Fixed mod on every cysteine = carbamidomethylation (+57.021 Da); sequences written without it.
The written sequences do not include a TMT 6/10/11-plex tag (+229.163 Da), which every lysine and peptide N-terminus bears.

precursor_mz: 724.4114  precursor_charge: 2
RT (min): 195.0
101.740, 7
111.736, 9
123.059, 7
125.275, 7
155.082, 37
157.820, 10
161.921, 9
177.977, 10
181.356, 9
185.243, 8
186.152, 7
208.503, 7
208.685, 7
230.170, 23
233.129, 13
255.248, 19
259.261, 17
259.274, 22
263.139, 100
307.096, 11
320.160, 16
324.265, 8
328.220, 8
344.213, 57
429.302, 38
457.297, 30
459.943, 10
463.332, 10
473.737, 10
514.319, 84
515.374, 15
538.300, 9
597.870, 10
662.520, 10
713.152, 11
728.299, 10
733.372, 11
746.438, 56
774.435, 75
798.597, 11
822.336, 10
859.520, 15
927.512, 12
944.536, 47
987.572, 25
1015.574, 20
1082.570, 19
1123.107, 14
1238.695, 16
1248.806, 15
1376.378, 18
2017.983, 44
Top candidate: NIGPYLGALGPF
Estimated probability: 95%
Alternatives: NLGPYLGAIGPF (prob. 5%)
Monoisotopic mass: 1446.8074 Da | Precursor mass error: +0.6 ppm | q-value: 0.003 | Termini: one end was not made by the enzyme | Residues whose order the peaks leave open: P4-Y5, L6-G7, P11-F12
Fragment matches (first sequence): {"y2": 263.139, "b3": 514.319, "b5": 774.435, "b1": 344.213, "a5": 746.438, "b7": 944.536, "a2": 429.302, "internal-GP": 155.082, "b2": 457.297, "whole tag": 230.170, "b8": 1015.574, "y3": 320.160, "b7-NH3": 927.512}

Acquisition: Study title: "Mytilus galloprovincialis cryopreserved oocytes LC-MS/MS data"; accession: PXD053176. Sample source (organism): Mytilus galloprovincialis. Sample details: material: oocytes; multiplexed conditions: seawater control, DMSO 1.5 M, ethylene glycol 1.5 M, each cryoprotectant with flash freezing or monitored slow freezing; fraction: 6. Proteins were cut into peptides with trypsin. Acquisition was done on LTQ Orbitrap Elite.